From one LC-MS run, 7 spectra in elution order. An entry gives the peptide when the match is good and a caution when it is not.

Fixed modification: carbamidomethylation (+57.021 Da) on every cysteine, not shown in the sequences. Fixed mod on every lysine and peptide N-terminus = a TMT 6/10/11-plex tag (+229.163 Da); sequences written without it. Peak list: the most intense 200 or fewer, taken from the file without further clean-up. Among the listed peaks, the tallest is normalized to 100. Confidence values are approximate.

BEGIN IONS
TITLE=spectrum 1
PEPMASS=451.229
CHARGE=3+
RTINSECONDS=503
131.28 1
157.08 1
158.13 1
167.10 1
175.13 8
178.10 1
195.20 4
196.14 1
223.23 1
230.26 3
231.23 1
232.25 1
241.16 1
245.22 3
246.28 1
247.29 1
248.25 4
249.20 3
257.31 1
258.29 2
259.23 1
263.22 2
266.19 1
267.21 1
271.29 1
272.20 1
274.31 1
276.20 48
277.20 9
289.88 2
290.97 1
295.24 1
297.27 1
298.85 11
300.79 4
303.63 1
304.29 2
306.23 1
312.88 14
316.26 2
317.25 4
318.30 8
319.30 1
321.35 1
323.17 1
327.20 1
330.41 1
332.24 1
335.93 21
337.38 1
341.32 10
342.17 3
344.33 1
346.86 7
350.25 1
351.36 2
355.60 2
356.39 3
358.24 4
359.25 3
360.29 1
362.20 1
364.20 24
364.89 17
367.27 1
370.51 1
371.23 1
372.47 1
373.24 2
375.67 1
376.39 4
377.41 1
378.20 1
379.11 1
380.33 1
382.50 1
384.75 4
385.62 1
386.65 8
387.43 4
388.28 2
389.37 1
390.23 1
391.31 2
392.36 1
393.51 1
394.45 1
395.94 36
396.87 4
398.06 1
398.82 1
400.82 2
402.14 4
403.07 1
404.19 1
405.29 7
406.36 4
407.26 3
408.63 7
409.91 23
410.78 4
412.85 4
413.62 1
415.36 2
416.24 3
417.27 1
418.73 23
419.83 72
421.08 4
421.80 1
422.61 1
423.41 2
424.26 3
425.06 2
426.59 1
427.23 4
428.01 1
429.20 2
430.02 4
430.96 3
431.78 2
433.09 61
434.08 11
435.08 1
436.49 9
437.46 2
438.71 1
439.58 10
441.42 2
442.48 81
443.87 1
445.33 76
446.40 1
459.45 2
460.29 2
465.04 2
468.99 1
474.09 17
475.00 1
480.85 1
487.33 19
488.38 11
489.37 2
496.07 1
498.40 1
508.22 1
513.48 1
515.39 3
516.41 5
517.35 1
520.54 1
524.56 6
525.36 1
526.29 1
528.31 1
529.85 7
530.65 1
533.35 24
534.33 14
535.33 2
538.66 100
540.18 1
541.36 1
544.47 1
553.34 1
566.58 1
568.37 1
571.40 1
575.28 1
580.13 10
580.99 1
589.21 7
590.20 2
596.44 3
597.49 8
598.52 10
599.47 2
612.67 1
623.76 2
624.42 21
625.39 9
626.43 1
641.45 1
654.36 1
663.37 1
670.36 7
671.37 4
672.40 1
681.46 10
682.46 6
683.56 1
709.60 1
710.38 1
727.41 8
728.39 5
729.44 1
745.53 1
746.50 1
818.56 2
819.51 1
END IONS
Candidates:
1. QEHGHQETR picked at isotope +1 | 0.99
Share of listed intensity explained: 45% | Backbone bonds with an ion: 8 of 8
Assignments: 175.13 y1; 276.20 y2; 312.88 b3++; 335.93 y5++; 341.32 b4++; 358.24 b1; 364.20 y6++; 405.29 y3; 409.91 b5++; 433.09 y7++; 445.33 prec-H2O+++; 474.09 b6++; 487.33 b2; 533.35 y4; 538.66 b7++; 596.44 a3; 624.42 b3; 625.39 b3 M+1; 670.36 y5; 681.46 b4; 727.41 y6; 818.56 b5; 819.51 b5 M+1

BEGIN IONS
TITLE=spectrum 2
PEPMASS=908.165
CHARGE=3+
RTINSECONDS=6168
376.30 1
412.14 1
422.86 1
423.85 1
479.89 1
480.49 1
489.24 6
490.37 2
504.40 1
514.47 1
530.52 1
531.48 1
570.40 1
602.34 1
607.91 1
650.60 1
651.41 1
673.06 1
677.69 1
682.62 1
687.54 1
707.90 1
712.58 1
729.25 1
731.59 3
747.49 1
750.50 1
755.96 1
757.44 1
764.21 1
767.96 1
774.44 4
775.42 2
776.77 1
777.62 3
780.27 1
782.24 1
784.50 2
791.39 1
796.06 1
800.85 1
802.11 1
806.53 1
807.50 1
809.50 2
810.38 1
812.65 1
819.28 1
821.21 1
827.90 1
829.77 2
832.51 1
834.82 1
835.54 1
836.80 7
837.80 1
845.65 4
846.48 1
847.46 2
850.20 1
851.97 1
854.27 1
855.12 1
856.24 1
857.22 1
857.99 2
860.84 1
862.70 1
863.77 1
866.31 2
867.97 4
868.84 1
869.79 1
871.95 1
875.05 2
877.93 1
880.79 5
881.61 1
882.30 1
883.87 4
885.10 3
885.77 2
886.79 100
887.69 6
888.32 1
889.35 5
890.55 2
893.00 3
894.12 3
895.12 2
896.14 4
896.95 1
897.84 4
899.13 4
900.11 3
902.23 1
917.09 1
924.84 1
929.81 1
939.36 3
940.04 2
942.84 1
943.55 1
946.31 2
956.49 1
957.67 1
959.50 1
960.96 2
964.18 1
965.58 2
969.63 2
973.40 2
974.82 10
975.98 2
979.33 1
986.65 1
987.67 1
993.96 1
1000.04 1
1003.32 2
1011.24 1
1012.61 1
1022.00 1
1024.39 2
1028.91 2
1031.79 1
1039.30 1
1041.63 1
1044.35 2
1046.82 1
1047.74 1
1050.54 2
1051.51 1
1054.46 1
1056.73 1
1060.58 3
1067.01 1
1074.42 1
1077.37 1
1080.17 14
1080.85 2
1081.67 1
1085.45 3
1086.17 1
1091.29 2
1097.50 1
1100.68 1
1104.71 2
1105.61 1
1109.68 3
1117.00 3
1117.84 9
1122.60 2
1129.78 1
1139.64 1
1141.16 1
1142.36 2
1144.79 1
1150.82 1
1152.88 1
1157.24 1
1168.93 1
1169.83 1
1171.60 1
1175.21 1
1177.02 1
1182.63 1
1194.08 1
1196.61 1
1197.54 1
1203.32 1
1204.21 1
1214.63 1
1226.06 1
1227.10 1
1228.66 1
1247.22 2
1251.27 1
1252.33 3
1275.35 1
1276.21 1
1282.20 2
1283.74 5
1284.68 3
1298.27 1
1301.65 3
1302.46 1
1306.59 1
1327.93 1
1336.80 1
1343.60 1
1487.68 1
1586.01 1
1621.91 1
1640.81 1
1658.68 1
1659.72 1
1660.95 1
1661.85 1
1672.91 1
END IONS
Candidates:
1. SGDLGDM(+15.99)EPLKGTTPLMQK picked at isotope +1 | 0.99
Share of listed intensity explained: 12% | Backbone bonds with an ion: 7 of 18
Assignments: 489.24 b3; 490.37 b3 M+1; 774.44 b6; 775.42 b6 M+1; 809.50 b11++; 836.80 y11++; 845.65 y5; 846.48 y5 M+1; 939.36 b14++; 974.82 y13++; 1060.58 y15++; 1104.71 y8; 1105.61 y8 M+1; 1109.68 b17++

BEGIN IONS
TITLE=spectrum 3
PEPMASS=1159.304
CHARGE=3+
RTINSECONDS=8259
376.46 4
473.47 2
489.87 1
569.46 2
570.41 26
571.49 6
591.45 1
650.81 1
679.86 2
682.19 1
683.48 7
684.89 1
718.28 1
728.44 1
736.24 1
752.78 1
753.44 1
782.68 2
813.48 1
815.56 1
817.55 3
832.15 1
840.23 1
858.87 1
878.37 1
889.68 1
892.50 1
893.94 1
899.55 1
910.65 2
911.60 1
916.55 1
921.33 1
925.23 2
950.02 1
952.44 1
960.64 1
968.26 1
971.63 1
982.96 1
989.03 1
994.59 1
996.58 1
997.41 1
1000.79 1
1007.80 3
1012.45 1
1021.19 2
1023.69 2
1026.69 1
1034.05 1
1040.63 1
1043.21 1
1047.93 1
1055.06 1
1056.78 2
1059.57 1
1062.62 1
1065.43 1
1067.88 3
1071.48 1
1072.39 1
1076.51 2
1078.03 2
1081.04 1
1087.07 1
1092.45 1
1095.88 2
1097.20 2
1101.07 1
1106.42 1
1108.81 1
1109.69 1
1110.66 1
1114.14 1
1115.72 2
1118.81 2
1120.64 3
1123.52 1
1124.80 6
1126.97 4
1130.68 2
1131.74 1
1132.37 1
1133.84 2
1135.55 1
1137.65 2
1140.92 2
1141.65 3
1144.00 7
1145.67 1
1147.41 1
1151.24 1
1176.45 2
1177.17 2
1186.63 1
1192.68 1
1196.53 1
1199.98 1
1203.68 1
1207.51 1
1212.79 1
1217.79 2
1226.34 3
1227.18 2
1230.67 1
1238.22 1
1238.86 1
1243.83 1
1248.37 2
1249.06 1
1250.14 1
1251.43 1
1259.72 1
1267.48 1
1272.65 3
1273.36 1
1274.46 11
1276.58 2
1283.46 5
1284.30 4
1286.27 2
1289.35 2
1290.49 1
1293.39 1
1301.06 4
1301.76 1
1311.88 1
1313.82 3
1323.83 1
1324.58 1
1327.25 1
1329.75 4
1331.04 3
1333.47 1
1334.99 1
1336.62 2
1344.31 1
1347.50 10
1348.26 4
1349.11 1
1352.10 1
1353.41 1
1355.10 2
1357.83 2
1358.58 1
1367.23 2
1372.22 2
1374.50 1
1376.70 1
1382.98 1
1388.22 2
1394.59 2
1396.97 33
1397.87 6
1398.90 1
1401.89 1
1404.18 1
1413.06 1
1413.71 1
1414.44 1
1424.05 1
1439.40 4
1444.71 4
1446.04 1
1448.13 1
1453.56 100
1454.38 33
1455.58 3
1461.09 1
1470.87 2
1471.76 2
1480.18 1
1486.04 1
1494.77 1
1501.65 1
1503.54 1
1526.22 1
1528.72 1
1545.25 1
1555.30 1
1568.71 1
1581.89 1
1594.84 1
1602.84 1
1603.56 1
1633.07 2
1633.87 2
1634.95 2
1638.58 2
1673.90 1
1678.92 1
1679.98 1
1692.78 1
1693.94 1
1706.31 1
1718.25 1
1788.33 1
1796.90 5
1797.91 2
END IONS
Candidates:
1. TIHSEQAVFDIYYPTEQVTIQVLPPK picked at isotope +1 | 0.95
Share of listed intensity explained: 46% | Backbone bonds with an ion: 10 of 25
Assignments: 473.47 y2; 570.41 y3; 571.49 y3 M+1; 683.48 y4; 782.68 y5; 817.55 b12++; 910.65 y6; 911.60 y6 M+1; 1023.69 y7; 1124.80 y8; 1274.46 b20-H2O++; 1283.46 b20++; 1329.75 a10; 1347.50 b21++; 1357.83 b10; 1396.97 b22++; 1453.56 b23++; 1633.87 b12; 1634.95 b12 M+1; 1796.90 b13; 1797.91 b13 M+1

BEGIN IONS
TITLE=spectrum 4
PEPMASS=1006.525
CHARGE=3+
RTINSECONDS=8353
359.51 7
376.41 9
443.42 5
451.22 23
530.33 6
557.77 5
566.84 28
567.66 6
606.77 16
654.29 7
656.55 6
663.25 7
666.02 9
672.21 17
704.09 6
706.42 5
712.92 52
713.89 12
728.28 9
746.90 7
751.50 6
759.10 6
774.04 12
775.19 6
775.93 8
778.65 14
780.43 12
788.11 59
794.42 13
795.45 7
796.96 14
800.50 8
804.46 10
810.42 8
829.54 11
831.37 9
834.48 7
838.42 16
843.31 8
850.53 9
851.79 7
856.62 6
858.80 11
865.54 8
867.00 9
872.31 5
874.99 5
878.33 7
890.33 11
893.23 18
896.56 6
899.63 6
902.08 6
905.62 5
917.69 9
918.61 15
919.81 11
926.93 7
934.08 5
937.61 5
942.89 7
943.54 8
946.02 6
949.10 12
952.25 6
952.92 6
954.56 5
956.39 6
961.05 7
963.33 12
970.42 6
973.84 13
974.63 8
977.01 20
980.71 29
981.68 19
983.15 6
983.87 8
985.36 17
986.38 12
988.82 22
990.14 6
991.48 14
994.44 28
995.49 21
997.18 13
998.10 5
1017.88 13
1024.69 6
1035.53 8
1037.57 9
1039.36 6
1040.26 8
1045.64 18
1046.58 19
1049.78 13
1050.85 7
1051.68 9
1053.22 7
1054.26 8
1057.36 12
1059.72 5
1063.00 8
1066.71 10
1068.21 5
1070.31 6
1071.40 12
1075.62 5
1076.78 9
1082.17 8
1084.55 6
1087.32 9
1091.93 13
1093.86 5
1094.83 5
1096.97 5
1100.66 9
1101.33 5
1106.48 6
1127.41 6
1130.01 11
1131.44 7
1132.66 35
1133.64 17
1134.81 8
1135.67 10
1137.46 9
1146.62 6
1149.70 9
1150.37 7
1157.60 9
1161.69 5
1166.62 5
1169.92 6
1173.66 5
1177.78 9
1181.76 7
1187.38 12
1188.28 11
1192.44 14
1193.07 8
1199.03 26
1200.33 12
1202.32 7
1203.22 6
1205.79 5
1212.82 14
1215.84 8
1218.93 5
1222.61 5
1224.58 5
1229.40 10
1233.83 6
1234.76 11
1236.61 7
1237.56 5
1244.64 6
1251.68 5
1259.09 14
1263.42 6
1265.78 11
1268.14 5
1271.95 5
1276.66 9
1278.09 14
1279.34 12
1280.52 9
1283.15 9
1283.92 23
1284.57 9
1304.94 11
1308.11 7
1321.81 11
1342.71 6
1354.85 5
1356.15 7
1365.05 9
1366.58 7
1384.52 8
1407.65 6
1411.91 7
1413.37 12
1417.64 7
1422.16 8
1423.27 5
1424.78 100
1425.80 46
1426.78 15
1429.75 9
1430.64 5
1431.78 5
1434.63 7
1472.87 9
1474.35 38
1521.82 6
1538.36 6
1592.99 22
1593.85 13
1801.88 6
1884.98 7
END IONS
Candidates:
1. EGLQFIQSPLSYPGTQEQYAVYLR picked at isotope +1 | 0.90
Share of listed intensity explained: 24% | Backbone bonds with an ion: 10 of 23
Assignments: 451.22 y3; 712.92 y12++; 788.11 b12-H2O++; 794.42 y13++; 796.96 b12++; 804.46 b5; 917.69 b6; 988.82 b16++; 1045.64 b7; 1132.66 b8; 1133.64 b8 M+1; 1244.64 y21++; 1283.92 b21++; 1342.71 b10; 1424.78 y12; 1425.80 y12 M+1; 1429.75 b11; 1430.64 b11 M+1; 1592.99 b12; 1593.85 b12 M+1; 1884.98 y16

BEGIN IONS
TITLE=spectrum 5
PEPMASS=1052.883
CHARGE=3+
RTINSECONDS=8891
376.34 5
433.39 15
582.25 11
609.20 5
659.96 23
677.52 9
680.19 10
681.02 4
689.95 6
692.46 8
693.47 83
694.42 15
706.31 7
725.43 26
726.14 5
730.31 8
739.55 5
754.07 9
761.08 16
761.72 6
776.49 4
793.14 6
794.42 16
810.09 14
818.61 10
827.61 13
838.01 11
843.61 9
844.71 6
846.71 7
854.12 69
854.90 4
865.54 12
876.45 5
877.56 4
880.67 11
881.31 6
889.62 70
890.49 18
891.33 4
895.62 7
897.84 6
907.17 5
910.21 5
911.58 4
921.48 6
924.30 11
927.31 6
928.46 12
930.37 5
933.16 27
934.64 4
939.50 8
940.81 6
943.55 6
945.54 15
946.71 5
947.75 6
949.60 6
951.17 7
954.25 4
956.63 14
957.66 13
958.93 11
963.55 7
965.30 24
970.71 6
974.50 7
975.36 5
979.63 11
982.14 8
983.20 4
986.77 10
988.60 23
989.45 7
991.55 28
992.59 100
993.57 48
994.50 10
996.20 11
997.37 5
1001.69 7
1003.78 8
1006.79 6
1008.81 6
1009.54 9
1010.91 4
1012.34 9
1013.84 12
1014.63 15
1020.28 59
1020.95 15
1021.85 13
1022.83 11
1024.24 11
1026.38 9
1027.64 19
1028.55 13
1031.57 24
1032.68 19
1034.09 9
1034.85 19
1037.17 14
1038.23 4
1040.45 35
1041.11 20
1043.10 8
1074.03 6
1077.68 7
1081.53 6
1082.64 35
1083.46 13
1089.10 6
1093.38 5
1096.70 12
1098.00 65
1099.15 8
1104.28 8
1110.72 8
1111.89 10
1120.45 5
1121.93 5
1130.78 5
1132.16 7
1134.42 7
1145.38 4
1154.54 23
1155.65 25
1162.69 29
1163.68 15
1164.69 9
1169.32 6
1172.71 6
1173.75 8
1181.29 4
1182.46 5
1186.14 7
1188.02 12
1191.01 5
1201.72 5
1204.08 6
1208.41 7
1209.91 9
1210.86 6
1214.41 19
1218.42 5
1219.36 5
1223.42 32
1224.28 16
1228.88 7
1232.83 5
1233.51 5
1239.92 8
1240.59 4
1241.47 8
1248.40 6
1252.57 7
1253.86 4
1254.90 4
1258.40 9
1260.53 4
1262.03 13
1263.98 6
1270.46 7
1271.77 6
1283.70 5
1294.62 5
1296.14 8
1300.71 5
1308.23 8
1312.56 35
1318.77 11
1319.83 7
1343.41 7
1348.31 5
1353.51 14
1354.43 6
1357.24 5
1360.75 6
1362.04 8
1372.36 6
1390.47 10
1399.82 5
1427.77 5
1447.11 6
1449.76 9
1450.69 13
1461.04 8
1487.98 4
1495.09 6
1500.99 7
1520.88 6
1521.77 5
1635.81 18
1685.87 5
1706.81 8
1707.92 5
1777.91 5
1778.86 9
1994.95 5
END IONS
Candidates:
1. VTNGELLAQYMADAASELGPTTPYGK picked at isotope +1 | 0.99
Share of listed intensity explained: 37% | Backbone bonds with an ion: 14 of 25
Assignments: 376.34 y1; 433.39 y2; 693.47 y4; 694.42 y4 M+1; 725.43 y12++ or b11++; 761.08 y13++ or b12++; 776.49 y5-H2O; 794.42 y5; 818.61 y14++ or b13++; 843.61 b6; 854.12 y15++ or b14++; 880.67 b15-H2O++; 889.62 b15++; 895.62 y6; 933.16 b16++; 956.63 b7; 988.60 b17-H2O++; 992.59 y7; 993.57 y7 M+1; 1009.54 b8-H2O; 1027.64 b8; 1028.55 b8 M+1; 1031.57 y8-H2O; 1032.68 y8-H2O M+1; 1082.64 b19++; 1155.65 b9; 1162.69 y9; 1163.68 y9 M+1; 1223.42 b22-H2O++; 1300.71 b10-H2O; 1318.77 b10; 1319.83 b10 M+1; 1360.75 y11-H2O; 1449.76 y12 or b11; 1635.81 b13 or y14; 1706.81 b14 or y15; 1777.91 b15

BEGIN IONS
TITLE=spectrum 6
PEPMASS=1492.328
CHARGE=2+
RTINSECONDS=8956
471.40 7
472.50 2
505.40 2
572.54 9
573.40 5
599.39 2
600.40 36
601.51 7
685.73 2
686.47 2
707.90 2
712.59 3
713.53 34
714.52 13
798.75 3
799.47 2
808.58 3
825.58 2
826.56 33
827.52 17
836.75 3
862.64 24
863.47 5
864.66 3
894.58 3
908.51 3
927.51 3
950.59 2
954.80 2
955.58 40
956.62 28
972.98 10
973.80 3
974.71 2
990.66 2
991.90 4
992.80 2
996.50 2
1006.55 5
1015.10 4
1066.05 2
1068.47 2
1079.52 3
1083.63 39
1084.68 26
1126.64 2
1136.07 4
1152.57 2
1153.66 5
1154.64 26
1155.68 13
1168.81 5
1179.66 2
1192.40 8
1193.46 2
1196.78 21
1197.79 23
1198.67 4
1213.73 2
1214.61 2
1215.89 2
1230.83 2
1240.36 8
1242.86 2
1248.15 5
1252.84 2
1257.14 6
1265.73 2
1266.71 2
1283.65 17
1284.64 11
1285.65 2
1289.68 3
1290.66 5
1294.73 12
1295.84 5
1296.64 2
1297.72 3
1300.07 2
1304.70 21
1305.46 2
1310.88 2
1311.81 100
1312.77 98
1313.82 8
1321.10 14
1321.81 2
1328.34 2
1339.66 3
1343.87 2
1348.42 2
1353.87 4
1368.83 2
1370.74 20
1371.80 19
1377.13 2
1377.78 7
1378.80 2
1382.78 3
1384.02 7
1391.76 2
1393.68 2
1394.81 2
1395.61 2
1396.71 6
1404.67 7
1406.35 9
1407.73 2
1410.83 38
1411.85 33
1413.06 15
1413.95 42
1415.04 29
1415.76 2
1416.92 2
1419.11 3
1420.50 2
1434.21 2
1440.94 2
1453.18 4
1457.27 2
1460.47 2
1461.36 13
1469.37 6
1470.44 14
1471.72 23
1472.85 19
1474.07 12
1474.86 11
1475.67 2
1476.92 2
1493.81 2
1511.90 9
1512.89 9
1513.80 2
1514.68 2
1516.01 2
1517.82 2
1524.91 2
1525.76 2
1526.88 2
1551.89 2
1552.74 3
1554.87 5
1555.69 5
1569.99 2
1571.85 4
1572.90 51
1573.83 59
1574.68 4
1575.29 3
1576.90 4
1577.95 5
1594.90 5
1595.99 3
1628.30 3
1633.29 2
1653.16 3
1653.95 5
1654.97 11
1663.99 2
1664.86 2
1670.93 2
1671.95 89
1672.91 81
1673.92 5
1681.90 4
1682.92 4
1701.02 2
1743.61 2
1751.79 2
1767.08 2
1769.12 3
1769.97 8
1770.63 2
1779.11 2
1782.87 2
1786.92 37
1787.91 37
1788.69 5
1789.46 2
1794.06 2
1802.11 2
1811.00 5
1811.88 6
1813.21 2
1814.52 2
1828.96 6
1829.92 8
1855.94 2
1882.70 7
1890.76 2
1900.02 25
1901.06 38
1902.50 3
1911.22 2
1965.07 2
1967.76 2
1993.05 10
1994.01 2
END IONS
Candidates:
1. IQEIIEQLDVTTSEYEKEK picked at isotope +1 | 0.80
2. IQEIIEQ(+0.98)LDVTTSEYEKEK | 0.20
Either deamidation, or the instrument picked a heavier isotope.
Assignments (first sequence): 471.40 b2; 472.50 b2 M+1; 505.40 y2; 600.40 b3; 601.51 b3 M+1; 713.53 b4; 714.52 b4 M+1; 808.58 b5-H2O; 826.56 b5; 827.52 b5 M+1; 862.64 y3; 863.47 y3 M+1; 927.51 a6; 955.58 b6; 956.62 b6 M+1; 1083.63 b7; 1084.68 b7 M+1; 1154.64 y5; 1155.68 y5 M+1; 1168.81 a8; 1179.66 b8-NH3; 1192.40 y16++; 1196.78 b8; 1283.65 y6; 1284.64 y6 M+1; 1294.73 b9-NH3; 1295.84 b9-NH3 M+1; 1311.81 b9; 1312.77 b9 M+1; 1370.74 y7; 1371.80 y7 M+1; 1410.83 b10; 1411.85 b10 M+1; 1471.72 y8; 1472.85 y8 M+1; 1511.90 b11; 1512.89 b11 M+1; 1554.87 y9-H2O; 1555.69 y9-H2O M+1; 1572.90 y9; 1573.83 y9 M+1; 1594.90 b12-H2O; 1653.95 y10-H2O; 1654.97 y10-NH3; 1671.95 y10; 1672.91 y10 M+1; 1681.90 b13-H2O; 1769.97 y11-NH3; 1786.92 y11; 1787.91 y11 M+1; 1811.00 b14-H2O; 1828.96 b14; 1829.92 b14 M+1; 1900.02 y12

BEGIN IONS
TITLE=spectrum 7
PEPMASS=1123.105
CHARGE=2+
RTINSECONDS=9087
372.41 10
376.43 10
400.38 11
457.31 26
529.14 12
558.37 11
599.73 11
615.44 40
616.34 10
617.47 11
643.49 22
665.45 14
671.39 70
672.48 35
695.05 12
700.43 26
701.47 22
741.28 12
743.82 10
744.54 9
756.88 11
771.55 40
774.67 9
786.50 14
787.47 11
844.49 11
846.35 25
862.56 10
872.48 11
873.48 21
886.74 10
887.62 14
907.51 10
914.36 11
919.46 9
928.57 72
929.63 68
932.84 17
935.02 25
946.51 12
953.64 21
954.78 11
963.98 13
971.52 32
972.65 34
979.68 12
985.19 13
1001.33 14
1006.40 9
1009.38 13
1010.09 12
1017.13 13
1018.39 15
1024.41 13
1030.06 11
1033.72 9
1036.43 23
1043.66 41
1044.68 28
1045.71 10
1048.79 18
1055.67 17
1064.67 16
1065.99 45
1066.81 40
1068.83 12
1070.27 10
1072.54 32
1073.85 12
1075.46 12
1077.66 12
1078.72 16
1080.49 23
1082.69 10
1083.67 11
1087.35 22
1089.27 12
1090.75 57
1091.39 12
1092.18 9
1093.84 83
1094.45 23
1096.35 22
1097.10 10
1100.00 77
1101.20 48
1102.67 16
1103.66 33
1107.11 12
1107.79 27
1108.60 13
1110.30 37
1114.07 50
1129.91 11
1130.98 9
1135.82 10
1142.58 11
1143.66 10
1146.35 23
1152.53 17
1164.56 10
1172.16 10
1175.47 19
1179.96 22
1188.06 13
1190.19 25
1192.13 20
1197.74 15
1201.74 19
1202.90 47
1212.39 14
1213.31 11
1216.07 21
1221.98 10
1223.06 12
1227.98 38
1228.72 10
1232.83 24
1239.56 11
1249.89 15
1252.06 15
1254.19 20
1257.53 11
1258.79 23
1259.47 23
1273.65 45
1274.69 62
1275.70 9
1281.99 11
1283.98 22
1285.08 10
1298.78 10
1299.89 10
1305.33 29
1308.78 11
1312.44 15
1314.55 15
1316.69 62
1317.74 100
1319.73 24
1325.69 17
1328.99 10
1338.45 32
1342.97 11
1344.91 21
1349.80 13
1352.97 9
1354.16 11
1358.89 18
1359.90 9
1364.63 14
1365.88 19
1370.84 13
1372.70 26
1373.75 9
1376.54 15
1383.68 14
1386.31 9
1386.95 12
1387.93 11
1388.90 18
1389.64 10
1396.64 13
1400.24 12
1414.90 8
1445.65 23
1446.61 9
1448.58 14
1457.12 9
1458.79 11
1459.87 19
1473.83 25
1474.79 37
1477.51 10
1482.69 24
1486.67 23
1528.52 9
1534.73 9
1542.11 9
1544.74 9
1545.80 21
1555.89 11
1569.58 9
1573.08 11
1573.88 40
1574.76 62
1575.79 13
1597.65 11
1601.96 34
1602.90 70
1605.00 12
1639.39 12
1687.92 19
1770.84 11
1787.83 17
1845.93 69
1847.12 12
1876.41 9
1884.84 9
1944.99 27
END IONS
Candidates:
1. AVGWGATVMVDAADLVVQGR picked at isotope +1 | 0.99
Share of listed intensity explained: 21% | Backbone bonds with an ion: 14 of 19
Assignments: 372.41 a2; 400.38 b2; 457.31 b3; 558.37 y5; 615.44 a4; 643.49 b4; 671.39 y6; 672.48 y6 M+1; 700.43 b5; 771.55 b6; 786.50 y7; 844.49 a7; 872.48 b7; 928.57 y9; 953.64 b8-H2O; 954.78 b8-H2O M+1; 971.52 b8; 972.65 y19++; 1043.66 y10; 1044.68 y10 M+1; 1102.67 b9; 1142.58 y11; 1201.74 b10; 1273.65 y12; 1316.69 b11; 1372.70 y13; 1373.75 y13 M+1; 1458.79 b13; 1473.83 y14; 1573.88 b14; 1601.96 y16

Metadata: This sample is of Homo sapiens origin. Proteolysis: trypsin. Run on Orbitrap Fusion Lumos, fragmented with CID. The fragment scans are low resolution (about ±0.5 m/z).